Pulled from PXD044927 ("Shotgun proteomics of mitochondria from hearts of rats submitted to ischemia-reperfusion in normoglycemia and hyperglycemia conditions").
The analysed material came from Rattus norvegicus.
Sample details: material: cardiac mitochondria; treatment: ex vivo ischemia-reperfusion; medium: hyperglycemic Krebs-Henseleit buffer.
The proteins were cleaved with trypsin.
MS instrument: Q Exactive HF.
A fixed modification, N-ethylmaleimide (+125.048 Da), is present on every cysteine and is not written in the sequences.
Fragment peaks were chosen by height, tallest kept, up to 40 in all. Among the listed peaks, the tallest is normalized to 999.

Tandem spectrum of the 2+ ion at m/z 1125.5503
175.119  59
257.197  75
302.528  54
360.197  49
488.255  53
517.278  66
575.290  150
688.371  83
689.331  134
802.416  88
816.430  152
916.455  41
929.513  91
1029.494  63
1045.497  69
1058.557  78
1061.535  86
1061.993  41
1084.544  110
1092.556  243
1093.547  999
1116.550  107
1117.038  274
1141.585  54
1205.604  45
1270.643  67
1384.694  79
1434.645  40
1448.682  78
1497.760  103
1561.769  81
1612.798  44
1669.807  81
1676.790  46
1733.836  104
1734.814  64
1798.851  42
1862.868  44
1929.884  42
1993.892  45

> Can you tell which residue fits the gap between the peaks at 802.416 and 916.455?
A difference of 114.039 is observed; it matches asparagine (N), residue mass 114.043.

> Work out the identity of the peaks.
y1 (175.119); y3 (360.197); y4 (488.255); y5 (575.290); y6 (688.371); y7 (816.430); y8 (929.513); y9 (1058.557); y10 (1205.604); y12 (1448.682); y13 (1561.769); y14 (1676.790); y15 (1733.836); y16 (1862.868); y17 (1993.892); b2 (257.197); b4 (517.278); b6 (689.331); b7 (802.416); b8 (916.455); b9 (1045.497); b12 (1434.645); y11-CH4SO (1270.643); y13-CH4SO (1497.760); y14-CH4SO (1612.798); y15-CH4SO (1669.807); y16-CH4SO (1798.851); y17-CH4SO (1929.884); b18-H2O²⁺ (1029.494); prec-CH4SO²⁺ (1093.547); prec-H2O²⁺ (1116.550); prec-NH3²⁺ (1117.038)

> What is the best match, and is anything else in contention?
KKMEGDLNEM(ox)EIQLSQANR
Certainty: near certain

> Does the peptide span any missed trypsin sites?
Yes: after K1 and K2 (2 in all).

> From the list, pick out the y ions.
y1, y3, y4, y5, y6, y7, y8, y9, y10, y12, y13, y14, y15, y16 and y17.

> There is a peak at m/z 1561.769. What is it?
Assignment for m/z 1561.769: y13, i.e. the last 13 residues (LNEMEIQLSQANR), charge 1+.

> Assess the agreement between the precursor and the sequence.
The error is +3.6 ppm, given a calculated m/z of 1125.5463.